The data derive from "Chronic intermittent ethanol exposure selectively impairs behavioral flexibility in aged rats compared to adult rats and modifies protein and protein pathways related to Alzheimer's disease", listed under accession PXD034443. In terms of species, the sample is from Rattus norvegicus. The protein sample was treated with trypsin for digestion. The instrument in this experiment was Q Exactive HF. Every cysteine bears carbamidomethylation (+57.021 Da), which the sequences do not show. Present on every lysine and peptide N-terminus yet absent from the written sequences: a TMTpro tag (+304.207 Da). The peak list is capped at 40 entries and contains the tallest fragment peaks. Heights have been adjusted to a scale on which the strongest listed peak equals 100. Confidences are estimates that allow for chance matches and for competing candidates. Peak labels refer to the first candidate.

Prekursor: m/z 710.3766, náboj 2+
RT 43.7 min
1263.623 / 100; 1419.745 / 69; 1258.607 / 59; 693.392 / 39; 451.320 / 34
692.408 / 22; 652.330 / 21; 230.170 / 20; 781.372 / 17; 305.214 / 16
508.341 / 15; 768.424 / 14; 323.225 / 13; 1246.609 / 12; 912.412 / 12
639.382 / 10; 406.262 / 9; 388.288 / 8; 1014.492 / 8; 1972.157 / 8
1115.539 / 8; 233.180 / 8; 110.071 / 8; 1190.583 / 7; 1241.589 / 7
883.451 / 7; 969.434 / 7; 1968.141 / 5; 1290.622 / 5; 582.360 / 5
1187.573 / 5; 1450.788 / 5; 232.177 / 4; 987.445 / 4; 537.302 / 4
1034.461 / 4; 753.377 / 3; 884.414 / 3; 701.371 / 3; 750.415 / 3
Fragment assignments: 305.21: intact tag | 406.26: b1 | 451.32: y1 | 508.34: y2 | 537.30: b2 | 639.38: y3 | 652.33: b3 | 701.37: p-H2O++ | 750.42: y4-H2O | 753.38: a4 | 768.42: y4 | 781.37: b4 | 883.45: y5 | 884.41: a5 | 912.41: b5 | 969.43: b6 | 1014.49: y6 | 1419.75: p
Rank 1: TMDEMGK
Match probability: 99%
Other contenders: none
Modifications: only the fixed ones
Calculated mass: 1418.7395 Da
Precursor mass error: -0.6 ppm
Matched intensity: 42%
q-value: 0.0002
From protein: Amine oxidase [flavin-containing] A (Maoa, P21396)
Neutral mass: 1418.739 Da